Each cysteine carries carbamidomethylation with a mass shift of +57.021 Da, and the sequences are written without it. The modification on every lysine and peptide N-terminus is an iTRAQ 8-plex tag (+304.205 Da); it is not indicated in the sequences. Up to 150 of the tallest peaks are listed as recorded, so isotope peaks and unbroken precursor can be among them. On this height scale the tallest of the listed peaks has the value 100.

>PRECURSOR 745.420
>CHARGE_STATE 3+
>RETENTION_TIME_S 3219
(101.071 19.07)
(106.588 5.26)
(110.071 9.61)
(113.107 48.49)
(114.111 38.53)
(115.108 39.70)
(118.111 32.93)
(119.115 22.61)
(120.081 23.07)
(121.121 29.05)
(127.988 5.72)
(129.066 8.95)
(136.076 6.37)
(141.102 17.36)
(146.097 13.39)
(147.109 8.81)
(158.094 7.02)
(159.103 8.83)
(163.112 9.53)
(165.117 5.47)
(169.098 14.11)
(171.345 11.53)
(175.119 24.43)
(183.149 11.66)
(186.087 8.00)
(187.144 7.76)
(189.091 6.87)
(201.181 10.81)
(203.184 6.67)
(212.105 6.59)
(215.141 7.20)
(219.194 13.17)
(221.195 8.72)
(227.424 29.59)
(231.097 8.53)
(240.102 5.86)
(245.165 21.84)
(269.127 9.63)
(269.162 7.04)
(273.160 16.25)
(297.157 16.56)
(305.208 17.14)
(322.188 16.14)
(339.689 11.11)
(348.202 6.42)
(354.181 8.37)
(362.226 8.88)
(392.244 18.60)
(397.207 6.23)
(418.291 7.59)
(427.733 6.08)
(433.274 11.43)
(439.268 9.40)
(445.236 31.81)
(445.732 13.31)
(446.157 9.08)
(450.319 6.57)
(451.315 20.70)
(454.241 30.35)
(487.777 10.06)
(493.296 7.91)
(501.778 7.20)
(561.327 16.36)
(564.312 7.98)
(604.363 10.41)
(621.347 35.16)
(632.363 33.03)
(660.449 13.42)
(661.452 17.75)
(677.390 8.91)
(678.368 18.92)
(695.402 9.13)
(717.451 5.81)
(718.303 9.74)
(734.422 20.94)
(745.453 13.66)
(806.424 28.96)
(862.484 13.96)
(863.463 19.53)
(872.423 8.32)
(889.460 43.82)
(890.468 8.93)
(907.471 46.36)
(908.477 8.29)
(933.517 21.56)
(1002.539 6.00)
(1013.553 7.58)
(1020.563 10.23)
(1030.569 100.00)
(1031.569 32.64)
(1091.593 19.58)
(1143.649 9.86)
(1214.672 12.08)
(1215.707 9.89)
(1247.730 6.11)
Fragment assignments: y1 = 175.119; y2 = 322.188; y4 = 564.312; y5 = 677.390; y6 = 734.422; y7 = 862.484; y8 = 933.517; y9 = 1030.569; y10 = 1143.649; y11 = 1214.672; b1 = 392.244; b2 = 493.296; b3 = 621.347; b4 = 678.368; b5 = 806.424; b6 = 907.471; b7 = 1020.563; b8 = 1091.593; y1-NH3 = 158.094; y9-NH3 = 1013.553; b6-H2O = 889.460; b7-H2O = 1002.539; int PA-CO = 141.102; int PA = 169.098; int QG = 186.087; int TI-CO = 187.144; int TI = 215.141; int PAQ = 297.157; immonium Q = 101.071; reporter = 113.107; reporter = 114.111; reporter = 115.108; reporter = 118.111; reporter = 119.115; reporter = 121.121; b6-H2O isotope = 890.468; b6 isotope = 908.477; y9 isotope = 1031.569
Candidates: {"STQGQTIALPAQGLIEFR": 0.99}
PTMs: only the fixed ones | Share of listed intensity explained: 55% | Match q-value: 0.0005 | Precursor neutral mass: 2233.238 Da | Residues the ladder does not order: I15-E16

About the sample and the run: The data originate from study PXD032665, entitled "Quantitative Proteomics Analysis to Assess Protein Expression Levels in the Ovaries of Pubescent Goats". Derived from Capra hircus. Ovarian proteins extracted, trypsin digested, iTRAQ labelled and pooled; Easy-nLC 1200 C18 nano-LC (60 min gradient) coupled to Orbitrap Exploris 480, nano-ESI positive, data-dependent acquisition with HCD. Experimental condition: strain: Anhui white goat; material: ovary; itraq mix: prepubertal and pubertal ovaries. Protease for the digest: trypsin.